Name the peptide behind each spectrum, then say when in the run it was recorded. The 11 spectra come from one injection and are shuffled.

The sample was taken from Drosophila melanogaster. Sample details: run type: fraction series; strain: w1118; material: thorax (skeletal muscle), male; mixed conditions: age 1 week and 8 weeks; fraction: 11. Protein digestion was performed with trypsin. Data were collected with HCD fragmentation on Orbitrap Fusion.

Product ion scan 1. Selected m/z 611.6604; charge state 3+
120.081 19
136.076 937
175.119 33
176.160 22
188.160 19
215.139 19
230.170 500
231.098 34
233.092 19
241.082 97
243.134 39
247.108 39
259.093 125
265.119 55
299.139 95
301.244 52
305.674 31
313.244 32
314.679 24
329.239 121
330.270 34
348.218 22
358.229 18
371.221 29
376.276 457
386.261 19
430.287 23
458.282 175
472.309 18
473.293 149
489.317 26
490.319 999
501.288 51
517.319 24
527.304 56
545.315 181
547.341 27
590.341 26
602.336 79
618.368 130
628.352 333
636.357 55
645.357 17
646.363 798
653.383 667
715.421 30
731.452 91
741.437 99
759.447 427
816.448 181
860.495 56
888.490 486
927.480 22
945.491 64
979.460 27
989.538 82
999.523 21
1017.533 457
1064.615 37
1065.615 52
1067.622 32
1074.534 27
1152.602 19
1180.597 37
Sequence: [TMT6plex]-VESTIEEYYNK[TMT6plex]
Confidence in the match: very strong
Interpreted peaks:
490.319	y2
136.076	imm Y
646.363	b4
653.383	y3
230.170	whole tag
888.490	b6
1017.533	b7
376.276	y1
759.447	b5
628.352	b4-H2O
545.315	b3
816.448	y4
458.282	b2
473.293	y2-NH3
618.368	a4
259.093	internal EE
329.239	b1
741.437	b5-H2O
241.082	internal EE-H2O
731.452	a5
989.538	a7
945.491	y5
527.304	b3-H2O
860.495	a6
636.357	y3-NH3
301.244	a1
243.134	internal IE
1180.597	b8
231.098	internal EE-CO
1074.534	y6
517.319	a3
430.287	a2
927.480	y5-H2O
999.523	b7-H2O
1152.602	a8
215.139	internal TI
472.309	y2-H2O
Recorded at 67.5 min

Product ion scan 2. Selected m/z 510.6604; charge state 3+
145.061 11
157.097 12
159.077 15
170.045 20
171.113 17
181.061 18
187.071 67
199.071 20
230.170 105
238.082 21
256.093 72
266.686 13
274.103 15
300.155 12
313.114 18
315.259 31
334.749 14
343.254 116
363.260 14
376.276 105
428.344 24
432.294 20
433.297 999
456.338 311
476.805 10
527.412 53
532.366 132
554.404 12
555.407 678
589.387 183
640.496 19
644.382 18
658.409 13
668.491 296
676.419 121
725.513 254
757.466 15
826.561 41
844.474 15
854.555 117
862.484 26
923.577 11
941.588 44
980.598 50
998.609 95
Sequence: [TMT6plex]-LLVIGESGVGK[TMT6plex]
Confidence in the match: very strong
Interpreted peaks:
433.297	y2
555.407	b3
456.338	b2
668.491	b4
725.513	b5
589.387	y4
532.366	y3
676.419	y5
854.555	b6
343.254	b1
230.170	whole tag
376.276	y1
998.609	b8
256.093	internal GES-H2O
187.071	internal GE
527.412	a3
980.598	b8-H2O
941.588	b7
826.561	a6
315.259	a1
862.484	y7
428.344	a2
640.496	a4
171.113	internal IG
159.077	internal GE-CO
274.103	internal GES
844.474	y7-H2O
266.686	y3++
658.409	y5-H2O
157.097	internal GV
300.155	internal IGE
923.577	b7-H2O
145.061	internal SG
Recorded at 85.9 min

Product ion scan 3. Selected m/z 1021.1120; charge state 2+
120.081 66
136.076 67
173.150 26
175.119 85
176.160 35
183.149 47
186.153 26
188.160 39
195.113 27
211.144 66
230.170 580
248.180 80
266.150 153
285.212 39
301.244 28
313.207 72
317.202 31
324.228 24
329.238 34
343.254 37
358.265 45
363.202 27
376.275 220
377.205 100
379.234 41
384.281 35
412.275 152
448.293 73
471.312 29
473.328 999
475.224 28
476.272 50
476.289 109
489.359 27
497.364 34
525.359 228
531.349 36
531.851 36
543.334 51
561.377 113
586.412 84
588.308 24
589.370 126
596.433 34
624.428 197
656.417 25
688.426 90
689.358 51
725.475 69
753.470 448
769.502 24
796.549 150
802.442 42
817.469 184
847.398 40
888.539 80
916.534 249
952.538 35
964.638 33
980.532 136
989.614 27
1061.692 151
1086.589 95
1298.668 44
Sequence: [TMT6plex]-M[Oxidation]VLVEYPPAPLIPK[TMT6plex]
Confidence in the match: very strong
Interpreted peaks:
473.328	y2
230.170	whole tag
753.470	b5-CH4SO
916.534	b6-CH4SO
525.359	b3-CH4SO
376.275	y1
624.428	b4-CH4SO
817.469	b5
266.150	internal PPA
412.275	b2-CH4SO
1061.692	y8
796.549	y5
980.532	b6
589.370	internal PPAPLI
476.289	internal PPAPL
377.205	b1
688.426	b4
586.412	y3
136.076	imm Y
476.272	b2
358.265	y1-H2O
379.234	internal PAPL
531.851	y8++ isotope
531.349	y8++
952.538	a6
964.638	y7
363.202	internal PPAP
324.228	internal PLI
Recorded at 113.1 min

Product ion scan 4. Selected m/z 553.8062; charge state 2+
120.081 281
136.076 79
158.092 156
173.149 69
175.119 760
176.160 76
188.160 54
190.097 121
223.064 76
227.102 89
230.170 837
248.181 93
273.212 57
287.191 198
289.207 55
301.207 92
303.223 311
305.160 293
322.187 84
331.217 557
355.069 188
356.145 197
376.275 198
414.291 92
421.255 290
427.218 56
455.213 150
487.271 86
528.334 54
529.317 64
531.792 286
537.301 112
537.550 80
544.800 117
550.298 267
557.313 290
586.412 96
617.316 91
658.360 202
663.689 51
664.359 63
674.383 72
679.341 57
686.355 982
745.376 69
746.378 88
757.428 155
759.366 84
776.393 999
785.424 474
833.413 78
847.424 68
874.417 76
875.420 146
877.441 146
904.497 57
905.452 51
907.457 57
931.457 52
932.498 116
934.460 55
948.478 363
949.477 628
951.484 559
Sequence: [TMT6plex]-TPEEVFR
Confidence in the match: very strong
Interpreted peaks:
776.393	y6
686.355	b4
230.170	whole tag
175.119	y1
331.217	b1
785.424	b5
303.223	a1
305.160	y2-NH3
557.313	b3
421.255	y3
120.081	imm F
550.298	y4
658.360	a4
356.145	internal PEE
158.092	y1-NH3
757.428	a5
455.213	internal PEEV
544.800	parent-H2O++
932.498	b6
227.102	internal PE
322.187	y2
759.366	y6-NH3
529.317	a3
904.497	a6
679.341	y5
Recorded at 144.4 min

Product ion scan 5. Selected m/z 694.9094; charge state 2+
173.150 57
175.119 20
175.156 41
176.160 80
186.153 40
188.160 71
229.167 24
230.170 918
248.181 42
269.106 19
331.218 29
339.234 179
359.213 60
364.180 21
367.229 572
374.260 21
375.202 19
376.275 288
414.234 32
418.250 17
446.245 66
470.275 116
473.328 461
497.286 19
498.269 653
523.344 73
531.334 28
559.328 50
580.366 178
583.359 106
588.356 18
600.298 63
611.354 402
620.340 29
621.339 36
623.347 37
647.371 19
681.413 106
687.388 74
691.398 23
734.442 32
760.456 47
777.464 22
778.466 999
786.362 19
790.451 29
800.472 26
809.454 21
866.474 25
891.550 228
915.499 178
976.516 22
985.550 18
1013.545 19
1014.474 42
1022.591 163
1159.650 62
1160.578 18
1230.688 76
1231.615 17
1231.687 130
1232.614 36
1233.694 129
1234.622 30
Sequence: [TMT6plex]-HMLPTGFK[TMT6plex]
Confidence in the match: very strong
Interpreted peaks:
778.466	y5
230.170	whole tag
498.269	b2
367.229	b1
611.354	b3
376.275	y1
891.550	y6
339.234	a1
580.366	y3
1022.591	y7
470.275	a2
681.413	y4
583.359	a3
523.344	y2
760.456	y5-H2O
866.474	b6
809.454	b5
1013.545	b7
985.550	a7
Another precursor seems to contribute: [TMT6plex]-ESIQLDPK[TMT6plex] (2+), giving b2 446.245, y2 473.328, b3 559.328, y3 588.356, b4 687.388, b5 800.472, b6 915.499
Recorded at 48.3 min

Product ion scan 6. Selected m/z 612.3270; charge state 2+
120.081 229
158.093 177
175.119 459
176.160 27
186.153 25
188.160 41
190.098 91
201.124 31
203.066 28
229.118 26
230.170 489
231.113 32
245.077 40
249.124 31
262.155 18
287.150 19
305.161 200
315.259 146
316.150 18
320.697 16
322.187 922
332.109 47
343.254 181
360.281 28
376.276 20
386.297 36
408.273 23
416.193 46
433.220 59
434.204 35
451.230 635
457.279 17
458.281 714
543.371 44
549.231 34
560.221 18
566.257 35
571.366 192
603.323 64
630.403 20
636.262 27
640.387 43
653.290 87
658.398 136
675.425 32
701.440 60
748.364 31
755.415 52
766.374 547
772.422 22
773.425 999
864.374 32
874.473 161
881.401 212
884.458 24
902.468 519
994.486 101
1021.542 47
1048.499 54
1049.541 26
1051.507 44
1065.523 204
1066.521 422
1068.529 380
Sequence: [TMT6plex]-LDISDEFR
Confidence in the match: very strong
Interpreted peaks:
773.425	b5
322.187	y2
458.281	b2
451.230	y3
766.374	y6
902.468	b6
230.170	whole tag
175.119	y1
120.081	imm F
881.401	y7
305.161	y2-NH3
571.366	b3
343.254	b1
158.093	y1-NH3
874.473	a6
315.259	a1
658.398	b4
653.290	y5
603.323	parent-H2O++
433.220	y3-H2O
755.415	b5-H2O
332.109	internal SDE
1021.542	a7
543.371	a3
640.387	b4-H2O
245.077	internal DE
434.204	y3-NH3
566.257	y4
549.231	y4-NH3
864.374	y7-NH3
748.364	y6-H2O
201.124	internal IS
203.066	internal SD
636.262	y5-NH3
1049.541	b7
229.118	internal DI
884.458	b6-H2O
630.403	a4
316.150	internal DIS
Recorded at 67.2 min

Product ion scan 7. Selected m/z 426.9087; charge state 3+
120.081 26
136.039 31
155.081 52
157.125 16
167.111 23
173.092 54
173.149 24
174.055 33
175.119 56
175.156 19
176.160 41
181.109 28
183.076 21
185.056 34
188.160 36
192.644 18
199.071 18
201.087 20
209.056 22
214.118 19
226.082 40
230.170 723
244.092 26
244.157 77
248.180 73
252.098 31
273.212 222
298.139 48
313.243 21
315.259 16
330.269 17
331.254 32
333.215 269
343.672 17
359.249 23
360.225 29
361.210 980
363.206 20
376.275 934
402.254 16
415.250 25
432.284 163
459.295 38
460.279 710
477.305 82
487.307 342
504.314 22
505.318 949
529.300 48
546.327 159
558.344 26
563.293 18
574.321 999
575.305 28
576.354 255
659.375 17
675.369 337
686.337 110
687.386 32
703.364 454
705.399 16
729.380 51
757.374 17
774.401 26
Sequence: [TMT6plex]-MVNEAEK[TMT6plex]
Confidence in the match: very strong
Interpreted peaks:
574.321	b3
361.210	b1
505.318	y2
376.275	y1
230.170	whole tag
460.279	b2
703.364	b4
487.307	y2-H2O
675.369	a4
333.215	a1
576.354	y3
432.284	a2
546.327	a3
686.337	b4-NH3
244.157	y2-H2O++
173.092	internal EA-CO
226.082	internal NE-H2O
687.386	y4-H2O
774.401	b5
244.092	internal NE
558.344	y3-H2O
359.249	y1-NH3
183.076	internal EA-H2O
201.087	internal EA
214.118	internal VN
757.374	b5-NH3
705.399	y4
Recorded at 33.3 min

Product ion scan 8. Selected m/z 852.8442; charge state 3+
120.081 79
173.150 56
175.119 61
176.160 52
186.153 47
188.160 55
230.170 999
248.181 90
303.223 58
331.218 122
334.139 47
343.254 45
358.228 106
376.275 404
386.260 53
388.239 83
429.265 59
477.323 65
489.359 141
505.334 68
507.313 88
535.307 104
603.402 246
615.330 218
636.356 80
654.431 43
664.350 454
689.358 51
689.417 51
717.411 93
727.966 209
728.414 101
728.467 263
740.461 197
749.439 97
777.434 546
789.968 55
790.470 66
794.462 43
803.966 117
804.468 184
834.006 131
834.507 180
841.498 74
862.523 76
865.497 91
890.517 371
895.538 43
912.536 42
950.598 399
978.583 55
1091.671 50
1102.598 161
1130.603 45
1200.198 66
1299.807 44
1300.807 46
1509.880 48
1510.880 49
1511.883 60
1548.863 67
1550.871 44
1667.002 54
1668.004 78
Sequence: [TMT6plex]-TGFELIPDFK[TMT6plex]PLHNLK[TMT6plex]
Confidence in the match: very strong
Interpreted peaks:
230.170	whole tag
777.434	b5
664.350	b4
376.275	y1
950.598	y6
890.517	b6
728.467	y8++ isotope
603.402	y3
727.966	y8++
740.461	y4
804.468	b10++ isotope
834.507	y10++ isotope
1102.598	b8
489.359	y2
834.006	y10++
331.218	b1
803.966	b10++
535.307	b3
749.439	a5
717.411	internal PDFK[TMT6plex]
507.313	a3
388.239	b2
636.356	a4
120.081	imm F
1668.004	y10 isotope
862.523	a6
505.334	internal FK[TMT6plex]
303.223	a1
1667.002	y10
334.139	internal GFE
654.431	y7++
Recorded at 109.5 min

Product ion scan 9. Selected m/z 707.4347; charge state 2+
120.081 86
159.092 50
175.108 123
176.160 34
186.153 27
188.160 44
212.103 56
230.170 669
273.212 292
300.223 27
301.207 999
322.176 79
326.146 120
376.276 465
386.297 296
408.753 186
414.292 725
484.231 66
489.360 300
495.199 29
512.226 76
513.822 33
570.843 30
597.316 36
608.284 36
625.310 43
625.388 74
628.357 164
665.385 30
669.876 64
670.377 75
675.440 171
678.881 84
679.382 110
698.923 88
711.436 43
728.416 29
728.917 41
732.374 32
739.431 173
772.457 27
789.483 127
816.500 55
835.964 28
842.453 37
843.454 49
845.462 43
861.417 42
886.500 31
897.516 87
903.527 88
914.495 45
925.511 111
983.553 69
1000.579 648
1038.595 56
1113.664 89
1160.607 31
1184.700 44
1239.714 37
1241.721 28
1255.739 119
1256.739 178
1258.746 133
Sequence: [TMT6plex]-ALPNNWLK[TMT6plex]
Confidence in the match: very strong
Interpreted peaks:
301.207	b1
414.292	b2
230.170	whole tag
1000.579	y6
376.276	y1
489.360	y2
386.297	a2
273.212	a1
739.431	b5
675.440	y3
789.483	y4
326.146	internal PNN
925.511	b6
1113.664	y7
903.527	y5
698.923	parent-NH3++
897.516	a6
512.226	internal PNNW
625.388	b4
983.553	y6-NH3
212.103	internal PN
1038.595	b7
159.092	imm W
711.436	a5
625.310	internal PNNWL
886.500	y5-NH3
772.457	y4-NH3
Recorded at 76.4 min

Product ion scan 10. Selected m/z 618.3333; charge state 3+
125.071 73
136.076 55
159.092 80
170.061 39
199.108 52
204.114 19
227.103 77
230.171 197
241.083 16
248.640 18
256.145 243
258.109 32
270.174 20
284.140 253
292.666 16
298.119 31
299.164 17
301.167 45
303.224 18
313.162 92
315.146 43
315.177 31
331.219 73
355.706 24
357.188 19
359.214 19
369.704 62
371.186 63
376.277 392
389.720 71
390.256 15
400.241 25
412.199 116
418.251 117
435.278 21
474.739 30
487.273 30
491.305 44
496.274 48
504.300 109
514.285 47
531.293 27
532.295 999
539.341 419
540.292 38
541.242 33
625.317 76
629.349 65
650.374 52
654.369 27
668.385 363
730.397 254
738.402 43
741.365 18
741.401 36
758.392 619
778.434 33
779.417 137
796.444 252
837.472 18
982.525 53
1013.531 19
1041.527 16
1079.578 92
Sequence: [TMT6plex]-EHELVQFSYDK[TMT6plex]
Confidence in the match: very strong
Interpreted peaks:
376.277	y1
230.171	whole tag
313.162	b3++
625.317	b3
331.219	a1
369.704	b4++
136.076	imm Y
496.274	b2
491.305	y2
738.402	b4
741.401	y4
654.369	y3
359.214	b1
837.472	b5
248.640	b2++
Recorded at 53.0 min

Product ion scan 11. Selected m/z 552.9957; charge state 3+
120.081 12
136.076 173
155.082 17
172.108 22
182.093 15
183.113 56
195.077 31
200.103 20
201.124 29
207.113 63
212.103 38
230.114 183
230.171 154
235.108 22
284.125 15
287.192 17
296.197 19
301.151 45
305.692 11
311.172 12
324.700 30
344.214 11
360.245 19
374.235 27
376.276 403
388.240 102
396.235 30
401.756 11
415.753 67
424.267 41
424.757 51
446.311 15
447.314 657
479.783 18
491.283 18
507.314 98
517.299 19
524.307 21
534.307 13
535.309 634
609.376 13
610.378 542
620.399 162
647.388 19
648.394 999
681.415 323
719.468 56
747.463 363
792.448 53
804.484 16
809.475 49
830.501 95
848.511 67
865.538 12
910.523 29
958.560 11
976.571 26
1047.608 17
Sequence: [TMT6plex]-GTFLVTQAYAK[TMT6plex]
Confidence in the match: very strong
Interpreted peaks:
648.394	b4
447.314	y2
535.309	b3
610.378	y3
376.276	y1
747.463	b5
681.415	y4
230.114	internal TQ
136.076	imm Y
620.399	a4
230.171	whole tag
388.240	b2
507.314	a3
830.501	b6-H2O
848.511	b6
207.113	internal AY-CO
183.113	internal VT-H2O
719.468	a5
792.448	y5-NH3
809.475	y5
301.151	internal TQA
212.103	internal TQ-H2O
201.124	internal VT
910.523	y6
976.571	b7
172.108	internal QA-CO
235.108	internal AY
200.103	internal QA
517.299	b3-H2O
360.245	a2
1047.608	b8
287.192	b1
120.081	imm F
305.692	y3++
958.560	b7-H2O
Recorded at 73.2 min